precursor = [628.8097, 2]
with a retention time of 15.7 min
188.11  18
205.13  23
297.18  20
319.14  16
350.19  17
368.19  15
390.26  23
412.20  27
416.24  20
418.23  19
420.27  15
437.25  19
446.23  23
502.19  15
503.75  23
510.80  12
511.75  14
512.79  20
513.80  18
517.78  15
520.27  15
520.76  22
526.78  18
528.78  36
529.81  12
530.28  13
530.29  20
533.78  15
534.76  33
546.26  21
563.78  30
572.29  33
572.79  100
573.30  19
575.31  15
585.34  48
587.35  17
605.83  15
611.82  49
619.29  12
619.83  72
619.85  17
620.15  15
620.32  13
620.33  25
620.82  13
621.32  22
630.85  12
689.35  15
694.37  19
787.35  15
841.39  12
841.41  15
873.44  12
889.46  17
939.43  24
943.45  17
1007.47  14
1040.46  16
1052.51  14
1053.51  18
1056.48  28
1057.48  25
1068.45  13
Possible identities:
- LSNTNCKKYW (very high)
Intensity explained: 24%
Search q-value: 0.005
From protein: Chymotrypsinogen A (P00766)
Measured neutral mass: 1255.605 Da
Peak labels:
y1	205.13
b3-H2O	297.18
y2-H2O	350.19
y2	368.19
b4	416.24
y8++	528.78
b5	530.29
y9++	572.29
prec-H2O++	619.83
y6	841.41
b8	889.46
b9	1052.51
y8	1056.48

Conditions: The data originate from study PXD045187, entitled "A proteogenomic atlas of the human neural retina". Species: Homo sapiens. Recorded for this sample: material: neural retina; clinical group: healthy (no visual impairment). Protease: chymotrypsin. Instrument | timsTOF Pro 2. Fragment masses are of low resolution, good to about 0.5 m/z.